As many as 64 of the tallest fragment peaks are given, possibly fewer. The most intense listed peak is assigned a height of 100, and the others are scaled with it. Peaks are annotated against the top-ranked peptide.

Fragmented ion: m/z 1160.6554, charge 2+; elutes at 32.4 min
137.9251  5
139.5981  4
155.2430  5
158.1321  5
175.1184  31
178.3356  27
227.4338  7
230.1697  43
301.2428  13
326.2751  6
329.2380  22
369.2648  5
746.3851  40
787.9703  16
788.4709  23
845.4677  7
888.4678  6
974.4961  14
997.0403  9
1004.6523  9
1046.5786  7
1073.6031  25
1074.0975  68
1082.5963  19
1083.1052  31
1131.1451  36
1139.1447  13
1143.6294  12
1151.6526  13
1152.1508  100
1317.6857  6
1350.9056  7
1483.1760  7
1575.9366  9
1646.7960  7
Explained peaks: 175.1184 -> y1+ +R; 1004.6523 -> y4+ +K(+229.16)K(+229.16)D; 787.9703 -> y9++; 329.2380 -> b1+ +(+229.16)-V; 746.3851 -> b6+; 845.4677 -> b7+ +V; 974.4961 -> b8+ +E; 1073.6031 -> b14++; 301.2428 -> a1+; 1151.6526 -> prec-H2O++; 1152.1508 -> prec-NH3++; 230.1697 -> cleaved tag; 788.4709 -> y9++ iso1
Proposed peptide: (+229.16)-VGGTSDVEVNEK(+229.16)K(+229.16)DR (prob. 90%)
Modified residues: a TMT 6/10/11-plex tag on the N-terminus, a TMT 6/10/11-plex tag on K12 and a TMT 6/10/11-plex tag on K13 | Matched intensity: 54% | Bond coverage: 6 of 14 | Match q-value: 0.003 | From protein: 60 kDa heat shock protein, mitochondrial (HSPD1, P10809) | Position in protein: 406-420 | Precursor neutral mass: 2319.296 Da

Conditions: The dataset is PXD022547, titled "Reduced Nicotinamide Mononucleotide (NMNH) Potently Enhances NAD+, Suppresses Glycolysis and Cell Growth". Taxonomy: Homo sapiens. Proteolysis: trypsin. The measurements used Orbitrap Fusion Lumos as the mass spectrometer and HCD for fragmentation.